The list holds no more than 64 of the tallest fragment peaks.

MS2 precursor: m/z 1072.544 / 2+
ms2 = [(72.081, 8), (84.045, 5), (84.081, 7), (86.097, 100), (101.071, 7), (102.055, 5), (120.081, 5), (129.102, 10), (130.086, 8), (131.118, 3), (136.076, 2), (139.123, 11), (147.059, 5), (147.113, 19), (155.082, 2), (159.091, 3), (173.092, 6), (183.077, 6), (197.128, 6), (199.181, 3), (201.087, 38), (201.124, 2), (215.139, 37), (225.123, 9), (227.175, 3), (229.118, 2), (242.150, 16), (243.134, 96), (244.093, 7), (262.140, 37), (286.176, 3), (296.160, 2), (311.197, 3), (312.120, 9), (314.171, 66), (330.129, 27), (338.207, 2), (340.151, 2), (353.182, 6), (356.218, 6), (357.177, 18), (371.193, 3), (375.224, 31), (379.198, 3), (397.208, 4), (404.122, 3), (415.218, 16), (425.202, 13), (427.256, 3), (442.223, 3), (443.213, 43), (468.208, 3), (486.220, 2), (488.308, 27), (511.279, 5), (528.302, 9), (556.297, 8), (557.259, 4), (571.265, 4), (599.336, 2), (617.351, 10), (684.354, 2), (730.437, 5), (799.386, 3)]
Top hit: IEAELQDIC[Propionamide]NDVLELLDK [confident, 99%]
Protein match: 14-3-3 protein beta/alpha (YWHAB, P31946)
Position in protein: 88-105
Precursor neutral mass: 2143.073 Da
Residues the ladder does not order: I1-E2, I8-V12
Ions assigned: imm. V (72.08) | imm. E-H2O (84.05) | imm. K-NH3 (84.08) | imm. L/I (86.10) | imm. Q (101.07) | imm. E (102.06) | y1-H2O (129.10) | y1-NH3 (130.09) | y1 (147.11) | internal-EA-CO (173.09) | internal-EA-H2O (183.08) | internal-LL-CO (199.18) | internal-EA (201.09) | internal-DI-CO (201.12) | a2 (215.14) | b2-H2O (225.12) | internal-LL (227.18) | internal-DI (229.12) | internal-LQ (242.15) | b2 (243.13) | internal-QD (244.09) | y2 (262.14) | a3 (286.18) | b3-H2O (296.16) | internal-EAE-H2O (312.12) | b3 (314.17) | internal-EAE (330.13) | internal-LEL-H2O (338.21) | internal-ELQ-H2O (353.18) | internal-LEL (356.22) | internal-LQD (357.18) | internal-ELQ (371.19) | y3 (375.22) | internal-C[Propionamide]ND (404.12) | a4 (415.22) | b4-H2O (425.20) | b4 (443.21) | internal-ELQD (486.22) | y4 (488.31) | a5 (528.30) | b5 (556.30) | y5-H2O (599.34) | y5 (617.35) | b6 (684.35) | y6 (730.44) | b7 (799.39)

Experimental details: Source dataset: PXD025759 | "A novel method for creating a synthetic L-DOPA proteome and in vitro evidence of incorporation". The sample was sourced from Homo sapiens. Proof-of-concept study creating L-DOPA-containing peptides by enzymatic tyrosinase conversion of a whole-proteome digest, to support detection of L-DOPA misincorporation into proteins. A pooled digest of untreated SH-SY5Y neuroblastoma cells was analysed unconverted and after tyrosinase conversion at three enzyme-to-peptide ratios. The sample: strain: SH-SY5Y; material: cell lysate tryptic digest (pooled, untreated cells); treatment: none (unconverted control digest); dose: none. Cleavage enzyme: trypsin. The instrument in this experiment was Q Exactive.